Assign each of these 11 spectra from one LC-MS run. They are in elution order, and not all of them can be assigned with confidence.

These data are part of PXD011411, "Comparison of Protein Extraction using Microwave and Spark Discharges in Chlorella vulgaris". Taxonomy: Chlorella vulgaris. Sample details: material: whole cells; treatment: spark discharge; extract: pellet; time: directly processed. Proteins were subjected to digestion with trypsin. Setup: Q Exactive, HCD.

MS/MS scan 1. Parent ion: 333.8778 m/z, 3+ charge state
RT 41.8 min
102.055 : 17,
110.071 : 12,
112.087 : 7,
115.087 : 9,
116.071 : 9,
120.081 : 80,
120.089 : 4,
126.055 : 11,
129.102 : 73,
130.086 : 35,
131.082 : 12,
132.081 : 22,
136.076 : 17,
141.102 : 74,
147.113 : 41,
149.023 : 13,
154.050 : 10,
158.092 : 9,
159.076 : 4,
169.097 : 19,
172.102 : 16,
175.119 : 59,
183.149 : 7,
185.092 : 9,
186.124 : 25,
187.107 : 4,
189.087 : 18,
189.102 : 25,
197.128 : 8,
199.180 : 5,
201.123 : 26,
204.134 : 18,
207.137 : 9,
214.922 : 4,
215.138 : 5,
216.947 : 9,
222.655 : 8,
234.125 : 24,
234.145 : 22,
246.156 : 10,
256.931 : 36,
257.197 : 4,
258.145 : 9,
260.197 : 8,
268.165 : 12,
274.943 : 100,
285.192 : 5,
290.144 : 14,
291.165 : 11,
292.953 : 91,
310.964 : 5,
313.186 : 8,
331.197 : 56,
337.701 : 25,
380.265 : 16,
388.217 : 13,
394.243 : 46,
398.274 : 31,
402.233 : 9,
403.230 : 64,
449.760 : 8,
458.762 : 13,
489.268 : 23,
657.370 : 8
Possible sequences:
* (cam)-KVIISAPSK [75%]
* K(cam)VIISAPSK [15%]
Too few site-determining ions to place the modification firmly.
Peak assignments (first sequence):
ion	m/z
y1-H2O+	129.102
y1-NH3+	130.086
y1+	147.113
b1+	186.124
y2+	234.145
a2+	257.197
b2-NH3+	268.165
b2+	285.192
y3-H2O+	313.186
y3+	331.197
b3-H2O+	380.265
b3+	398.274
y4+	402.233
y5+	489.268

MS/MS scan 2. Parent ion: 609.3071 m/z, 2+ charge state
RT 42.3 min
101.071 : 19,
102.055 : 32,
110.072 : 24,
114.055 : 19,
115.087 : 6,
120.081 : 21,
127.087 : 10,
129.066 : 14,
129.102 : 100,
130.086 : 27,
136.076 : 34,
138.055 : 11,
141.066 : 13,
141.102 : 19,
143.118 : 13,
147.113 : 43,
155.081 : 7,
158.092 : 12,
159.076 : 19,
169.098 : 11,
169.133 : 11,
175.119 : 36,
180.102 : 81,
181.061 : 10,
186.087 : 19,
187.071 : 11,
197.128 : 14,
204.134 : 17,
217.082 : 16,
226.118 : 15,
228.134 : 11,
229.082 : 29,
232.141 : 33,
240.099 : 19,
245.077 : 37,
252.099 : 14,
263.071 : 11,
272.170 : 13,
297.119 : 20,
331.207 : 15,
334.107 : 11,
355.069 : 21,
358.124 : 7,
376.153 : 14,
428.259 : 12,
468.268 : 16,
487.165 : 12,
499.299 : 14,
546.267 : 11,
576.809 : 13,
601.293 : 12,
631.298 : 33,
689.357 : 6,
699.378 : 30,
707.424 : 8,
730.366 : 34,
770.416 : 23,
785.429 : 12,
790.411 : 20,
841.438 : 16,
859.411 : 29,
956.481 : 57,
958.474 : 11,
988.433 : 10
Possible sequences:
* LM(ox)DAAAEAGVPR at M+1 [99%]
Mods: oxidation on M2
Theoretical neutral mass: 1215.5918 Da
Matched intensity: 20%
Peak assignments:
ion	m/z
imm(E)	102.055
y1-NH3+	158.092
y1+	175.119
b2-CH4SO+	197.128
y2+	272.170
b3+	376.153
y4+	428.259
y5+	499.299
y7+	699.378
y8+	770.416
y10+	956.481

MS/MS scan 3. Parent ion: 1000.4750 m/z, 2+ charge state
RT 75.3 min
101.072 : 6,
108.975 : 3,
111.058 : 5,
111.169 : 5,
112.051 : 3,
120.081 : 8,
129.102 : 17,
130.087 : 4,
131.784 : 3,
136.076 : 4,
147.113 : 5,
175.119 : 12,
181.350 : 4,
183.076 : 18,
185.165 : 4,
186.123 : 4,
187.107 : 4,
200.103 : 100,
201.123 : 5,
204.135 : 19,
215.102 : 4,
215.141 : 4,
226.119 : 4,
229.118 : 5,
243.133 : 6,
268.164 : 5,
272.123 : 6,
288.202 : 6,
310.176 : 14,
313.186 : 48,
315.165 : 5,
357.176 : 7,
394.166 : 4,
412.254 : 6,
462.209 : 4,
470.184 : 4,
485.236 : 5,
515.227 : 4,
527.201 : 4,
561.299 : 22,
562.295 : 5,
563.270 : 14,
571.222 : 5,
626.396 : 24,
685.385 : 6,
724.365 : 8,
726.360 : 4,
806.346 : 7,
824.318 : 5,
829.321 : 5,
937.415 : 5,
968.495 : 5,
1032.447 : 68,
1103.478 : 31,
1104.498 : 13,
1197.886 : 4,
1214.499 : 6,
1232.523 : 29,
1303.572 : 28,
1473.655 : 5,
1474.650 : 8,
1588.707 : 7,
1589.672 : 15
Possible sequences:
* AQIVN(deam)GLAEAPENETEEGK [90%]
Mods: deamidation on N5
Theoretical neutral mass: 1998.9382 Da
Matched intensity: 66%
Peak assignments:
ion	m/z
imm(Q)	101.072
y1-H2O+	129.102
y1-NH3+	130.087
y1+	147.113
b2-NH3+	183.076
y2-H2O+	186.123
y2-NH3+	187.107
b2+	200.103
y2+	204.135
internal VN(deam)	215.102
internal VN(deam)G	272.123
b3+	313.186
y3-H2O+	315.165
internal N(deam)GLA	357.176
b4+	412.254
internal PENE	470.184
y5+	563.270
y7+	806.346
b10+	968.495
y9+	1032.447
y10+	1103.478
y11-H2O+	1214.499
y11+	1232.523
y12+	1303.572
y14+	1473.655
y14+ M+1	1474.650
y15+	1588.707

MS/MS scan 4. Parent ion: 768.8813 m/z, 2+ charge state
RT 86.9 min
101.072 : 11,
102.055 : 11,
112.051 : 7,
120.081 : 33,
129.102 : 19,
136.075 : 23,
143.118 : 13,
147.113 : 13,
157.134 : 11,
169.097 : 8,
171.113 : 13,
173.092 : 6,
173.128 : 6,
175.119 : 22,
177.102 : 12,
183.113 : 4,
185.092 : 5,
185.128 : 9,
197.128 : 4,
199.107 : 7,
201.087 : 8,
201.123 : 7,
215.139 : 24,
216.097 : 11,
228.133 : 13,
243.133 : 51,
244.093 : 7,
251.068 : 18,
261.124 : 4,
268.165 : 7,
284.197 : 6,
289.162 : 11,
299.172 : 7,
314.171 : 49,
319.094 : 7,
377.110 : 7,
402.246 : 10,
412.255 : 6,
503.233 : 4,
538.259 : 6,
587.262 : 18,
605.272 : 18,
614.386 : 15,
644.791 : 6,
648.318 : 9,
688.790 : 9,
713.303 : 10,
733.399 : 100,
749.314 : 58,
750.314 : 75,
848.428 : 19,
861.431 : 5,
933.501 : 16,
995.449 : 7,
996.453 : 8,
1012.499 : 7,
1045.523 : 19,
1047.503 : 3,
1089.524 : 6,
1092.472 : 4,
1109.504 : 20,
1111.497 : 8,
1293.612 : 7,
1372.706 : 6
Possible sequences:
* LEALNM(ox)DPSFLNR at M+1 [99%]
Mods: oxidation on M6
Theoretical neutral mass: 1534.7450 Da
Matched intensity: 39%
Peak assignments:
ion	m/z
imm(E)	102.055
imm(F)	120.081
y1+	175.119
a2+	215.139
b2+	243.133
y2+	289.162
internal ALN	299.172
b3+	314.171
internal NM(ox)D	377.110
y3+	402.246
y6+	733.399
y7+	848.428
y9-NH3+	1092.472
y9+	1109.504

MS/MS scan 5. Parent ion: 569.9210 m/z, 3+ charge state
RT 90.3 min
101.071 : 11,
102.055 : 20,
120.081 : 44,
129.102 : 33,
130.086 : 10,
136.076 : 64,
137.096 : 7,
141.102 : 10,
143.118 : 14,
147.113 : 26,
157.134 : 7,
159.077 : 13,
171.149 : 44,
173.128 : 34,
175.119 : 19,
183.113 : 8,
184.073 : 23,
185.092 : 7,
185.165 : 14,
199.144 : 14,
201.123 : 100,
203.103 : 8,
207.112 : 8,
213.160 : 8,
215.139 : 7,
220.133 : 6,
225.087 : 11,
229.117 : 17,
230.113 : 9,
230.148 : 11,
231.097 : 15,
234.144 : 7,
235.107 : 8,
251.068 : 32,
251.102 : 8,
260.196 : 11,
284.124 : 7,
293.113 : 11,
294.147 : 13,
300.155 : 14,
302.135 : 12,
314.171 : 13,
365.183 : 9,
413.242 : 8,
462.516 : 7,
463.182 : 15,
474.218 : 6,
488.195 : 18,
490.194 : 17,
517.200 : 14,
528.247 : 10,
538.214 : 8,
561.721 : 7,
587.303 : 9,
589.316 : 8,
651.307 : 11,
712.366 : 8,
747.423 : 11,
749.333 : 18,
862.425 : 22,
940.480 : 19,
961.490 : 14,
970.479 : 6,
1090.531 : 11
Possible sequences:
* TVTEAFDYELEDM(ox)K at M+1 [80%]
Peak assignments:
ion	m/z
imm(E)	102.055
imm(F)	120.081
y1-H2O+	129.102
y1-NH3+	130.086
imm(Y)	136.076
y1+	147.113
a2+	173.128
b2-H2O+	183.113
b2+	201.123
y2-CH4SO+	230.148
internal TEA-H2O	284.124
y2+	294.147
internal TEA	302.135
internal EAFD	463.182
y4-CH4SO+	474.218
y4+	538.214
y5-CH4SO+	587.303
y5+	651.307

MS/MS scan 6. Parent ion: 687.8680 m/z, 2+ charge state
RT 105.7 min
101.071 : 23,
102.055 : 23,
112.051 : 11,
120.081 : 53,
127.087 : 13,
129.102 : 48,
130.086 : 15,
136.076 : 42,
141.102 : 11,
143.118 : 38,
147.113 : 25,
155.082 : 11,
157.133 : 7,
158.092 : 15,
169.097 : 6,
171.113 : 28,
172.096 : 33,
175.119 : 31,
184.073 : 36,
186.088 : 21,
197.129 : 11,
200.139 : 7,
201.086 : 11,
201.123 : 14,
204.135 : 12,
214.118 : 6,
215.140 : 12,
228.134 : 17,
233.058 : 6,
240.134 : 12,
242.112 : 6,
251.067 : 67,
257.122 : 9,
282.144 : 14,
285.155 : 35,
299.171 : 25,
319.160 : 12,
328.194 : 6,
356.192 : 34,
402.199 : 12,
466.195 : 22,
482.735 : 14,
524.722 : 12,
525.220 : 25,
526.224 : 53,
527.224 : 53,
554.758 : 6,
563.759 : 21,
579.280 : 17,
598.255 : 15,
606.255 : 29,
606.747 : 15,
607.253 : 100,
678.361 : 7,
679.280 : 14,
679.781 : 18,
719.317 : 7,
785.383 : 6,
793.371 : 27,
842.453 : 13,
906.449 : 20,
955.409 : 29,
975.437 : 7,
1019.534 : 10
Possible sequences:
* AVNALLDVIM(ox)D(cam)K [75%]
Peak assignments:
ion	m/z
y1-H2O+	129.102
y1-NH3+	130.086
a2+	143.118
y1+	147.113
b2+	171.113
b3+	285.155
internal NAL	299.171
y2+	319.160
a4+	328.194
b4+	356.192
y3-CH4SO+	402.199
y3+	466.195
y4+	579.280
y6+	793.371
y7+	906.449
y8+	1019.534

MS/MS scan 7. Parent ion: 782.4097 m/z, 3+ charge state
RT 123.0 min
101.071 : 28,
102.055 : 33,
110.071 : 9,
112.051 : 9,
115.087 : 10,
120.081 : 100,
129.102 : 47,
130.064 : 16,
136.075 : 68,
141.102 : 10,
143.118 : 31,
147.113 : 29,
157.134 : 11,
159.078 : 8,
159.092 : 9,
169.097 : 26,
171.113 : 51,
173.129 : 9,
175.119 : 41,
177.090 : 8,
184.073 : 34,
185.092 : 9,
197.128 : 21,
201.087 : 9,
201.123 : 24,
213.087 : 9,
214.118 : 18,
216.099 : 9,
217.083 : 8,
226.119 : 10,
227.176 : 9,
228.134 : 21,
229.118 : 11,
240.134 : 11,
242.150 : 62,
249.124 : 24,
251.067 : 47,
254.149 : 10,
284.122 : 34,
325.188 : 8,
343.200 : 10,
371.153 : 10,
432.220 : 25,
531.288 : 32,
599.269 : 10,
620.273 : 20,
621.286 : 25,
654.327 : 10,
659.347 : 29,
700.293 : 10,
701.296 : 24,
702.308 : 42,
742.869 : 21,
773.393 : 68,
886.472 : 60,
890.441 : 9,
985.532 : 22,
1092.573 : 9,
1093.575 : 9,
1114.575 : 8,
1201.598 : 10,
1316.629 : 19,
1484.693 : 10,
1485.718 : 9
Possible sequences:
* GLAITFVASPADSEVLNQVQER at M+1 [98%]
Mods: none
Theoretical neutral mass: 2343.2070 Da
Matched intensity: 57%
Peak assignments:
ion	m/z
imm(Q)	101.071
imm(E)	102.055
imm(F)	120.081
internal PA-CO	141.102
a2+	143.118
internal AS	159.078
internal PA	169.097
b2+	171.113
y1+	175.119
internal SP	185.092
internal EV-CO	201.123
internal SE	217.083
internal LN	228.134
internal EV	229.118
b3+	242.150
internal TF	249.124
internal PAD	284.122
internal SPAD	371.153
y3+	432.220
y4+	531.288
internal PADSEV	599.269
y5+	659.347
y13++	742.869
y6+	773.393
y7+	886.472
y8+	985.532
y9+	1114.575
y11+	1316.629

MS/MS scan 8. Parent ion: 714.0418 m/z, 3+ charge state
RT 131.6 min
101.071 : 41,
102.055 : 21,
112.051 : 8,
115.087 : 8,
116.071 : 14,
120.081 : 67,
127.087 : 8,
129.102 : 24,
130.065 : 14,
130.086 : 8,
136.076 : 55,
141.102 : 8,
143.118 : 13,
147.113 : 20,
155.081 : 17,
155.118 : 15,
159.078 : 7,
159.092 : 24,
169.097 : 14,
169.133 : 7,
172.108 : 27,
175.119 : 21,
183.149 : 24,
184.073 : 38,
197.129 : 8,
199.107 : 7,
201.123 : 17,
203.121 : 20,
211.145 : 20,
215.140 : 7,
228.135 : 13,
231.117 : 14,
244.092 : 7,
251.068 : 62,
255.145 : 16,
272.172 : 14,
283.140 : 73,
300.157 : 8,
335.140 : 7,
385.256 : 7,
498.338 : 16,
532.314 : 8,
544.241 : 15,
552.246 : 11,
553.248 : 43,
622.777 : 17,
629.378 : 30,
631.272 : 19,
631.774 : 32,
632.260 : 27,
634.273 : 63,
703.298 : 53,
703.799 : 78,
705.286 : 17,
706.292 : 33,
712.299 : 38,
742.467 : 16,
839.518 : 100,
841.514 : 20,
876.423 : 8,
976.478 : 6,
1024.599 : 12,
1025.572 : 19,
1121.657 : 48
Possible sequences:
* VMAEN(deam)GDSVLPGQPLMIIRP at M+2 [80%]
* VMAENGDSVLPGQPLMIIRP at M+3 [5%]
The extra dalton could be deamidation or an isotope peak.
Peak assignments (first sequence):
ion	m/z
imm(Q)	101.071
imm(E)	102.055
y1+	116.071
a2+	203.121
b2+	231.117
y2-NH3+	255.145
y2+	272.172
internal PGQ	283.140
y3+	385.256
y4+	498.338
y5+	629.378
y6+	742.467
y7+	839.518
y9+	1024.599
y10+	1121.657

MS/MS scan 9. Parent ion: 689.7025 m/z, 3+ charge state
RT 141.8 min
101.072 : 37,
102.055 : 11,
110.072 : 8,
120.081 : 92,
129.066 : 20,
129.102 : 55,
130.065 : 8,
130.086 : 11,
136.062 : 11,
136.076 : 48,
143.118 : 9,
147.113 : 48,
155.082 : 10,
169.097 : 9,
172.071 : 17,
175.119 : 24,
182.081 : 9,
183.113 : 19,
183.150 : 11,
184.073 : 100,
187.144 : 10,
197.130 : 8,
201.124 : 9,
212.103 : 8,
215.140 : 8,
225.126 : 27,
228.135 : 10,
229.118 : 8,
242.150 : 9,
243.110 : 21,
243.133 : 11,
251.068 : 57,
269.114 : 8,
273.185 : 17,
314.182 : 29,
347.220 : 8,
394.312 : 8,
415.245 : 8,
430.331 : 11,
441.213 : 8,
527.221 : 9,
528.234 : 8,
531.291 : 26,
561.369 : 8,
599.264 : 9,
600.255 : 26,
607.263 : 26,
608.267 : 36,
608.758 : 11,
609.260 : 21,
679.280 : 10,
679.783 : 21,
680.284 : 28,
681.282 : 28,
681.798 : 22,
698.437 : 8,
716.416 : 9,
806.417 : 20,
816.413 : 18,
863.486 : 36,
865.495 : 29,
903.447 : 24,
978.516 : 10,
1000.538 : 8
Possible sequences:
* GAGGVIGPNETLHFDVELLK at M+1 [90%]
Mods: none
Theoretical neutral mass: 2065.0844 Da
Matched intensity: 30%
Peak assignments:
ion	m/z
a2+	101.072
imm(E)	102.055
imm(H)	110.072
imm(F)	120.081
b2+	129.066
y1-H2O+	129.102
y1-NH3+	130.086
y1+	147.113
y3++	187.144
b4+	243.110
y6+	716.416
y14++	806.417
y7+	863.486
y8+	1000.538

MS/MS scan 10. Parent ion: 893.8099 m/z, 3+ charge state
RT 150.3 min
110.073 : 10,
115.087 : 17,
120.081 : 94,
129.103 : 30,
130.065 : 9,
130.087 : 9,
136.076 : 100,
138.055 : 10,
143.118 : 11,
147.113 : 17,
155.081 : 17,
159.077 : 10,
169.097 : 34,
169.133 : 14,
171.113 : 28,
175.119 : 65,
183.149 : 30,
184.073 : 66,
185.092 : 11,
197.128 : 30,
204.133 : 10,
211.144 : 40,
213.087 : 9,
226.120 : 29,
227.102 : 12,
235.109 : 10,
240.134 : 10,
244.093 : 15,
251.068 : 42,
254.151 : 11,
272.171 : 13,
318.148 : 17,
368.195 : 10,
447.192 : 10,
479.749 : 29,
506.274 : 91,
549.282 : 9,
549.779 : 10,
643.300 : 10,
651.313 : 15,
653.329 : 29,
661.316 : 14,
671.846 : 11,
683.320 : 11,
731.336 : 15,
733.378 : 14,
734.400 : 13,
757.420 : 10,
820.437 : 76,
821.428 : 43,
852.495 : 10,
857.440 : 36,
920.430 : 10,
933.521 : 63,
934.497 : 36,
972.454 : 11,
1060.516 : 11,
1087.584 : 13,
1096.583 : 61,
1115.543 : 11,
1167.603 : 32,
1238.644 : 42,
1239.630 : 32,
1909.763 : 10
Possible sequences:
* IGM(ox)LETPVTSSPLVAAYLSNLPAYR [90%]
Mods: oxidation on M3
Theoretical neutral mass: 2678.3989 Da
Matched intensity: 41%
Peak assignments:
ion	m/z
imm(Y)	136.076
a2+	143.118
b2+	171.113
y1+	175.119
b3-CH4SO+	254.151
b3+	318.148
internal GM(ox)LE	447.192
y4+	506.274
b6-H2O+	643.300
b6+	661.316
y7+	820.437
b8+	857.440
y8+	933.521
y9+	1096.583
y10+	1167.603
y11+	1238.644

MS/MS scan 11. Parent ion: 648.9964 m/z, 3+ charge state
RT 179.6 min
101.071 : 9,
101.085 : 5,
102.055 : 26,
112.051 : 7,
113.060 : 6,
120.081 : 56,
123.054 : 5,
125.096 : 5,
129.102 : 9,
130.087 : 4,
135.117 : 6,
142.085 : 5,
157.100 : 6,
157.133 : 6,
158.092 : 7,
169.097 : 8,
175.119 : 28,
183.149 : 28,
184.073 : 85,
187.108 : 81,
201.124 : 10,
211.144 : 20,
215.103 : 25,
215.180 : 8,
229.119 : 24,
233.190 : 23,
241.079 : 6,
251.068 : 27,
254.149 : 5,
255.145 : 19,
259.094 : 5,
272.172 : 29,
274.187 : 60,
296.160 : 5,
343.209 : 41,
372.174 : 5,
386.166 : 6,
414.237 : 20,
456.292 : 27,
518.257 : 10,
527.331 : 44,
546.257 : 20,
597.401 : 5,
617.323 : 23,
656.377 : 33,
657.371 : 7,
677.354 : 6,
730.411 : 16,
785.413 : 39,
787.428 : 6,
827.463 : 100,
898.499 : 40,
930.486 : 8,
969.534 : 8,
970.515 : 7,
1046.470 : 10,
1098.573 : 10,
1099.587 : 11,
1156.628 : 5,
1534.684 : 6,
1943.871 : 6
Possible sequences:
* DVEGAQFVEALEEALAPR at M+1 [99%]
Mods: none
Theoretical neutral mass: 1942.9636 Da
Matched intensity: 50%
Peak assignments:
ion	m/z
imm(Q)	101.071
imm(E)	102.055
imm(F)	120.081
y1-NH3+	158.092
internal AP	169.097
y1+	175.119
a2+	187.108
internal VE-CO	201.124
b2+	215.103
internal VE	229.119
y2-NH3+	255.145
internal EE	259.094
y2+	272.172
y3+	343.209
internal LEE	372.174
internal EGAQ	386.166
y4+	456.292
y5+	527.331
y6+	656.377
y7+	785.413
y8+	898.499
y9+	969.534
b10+	1046.470
y10+	1098.573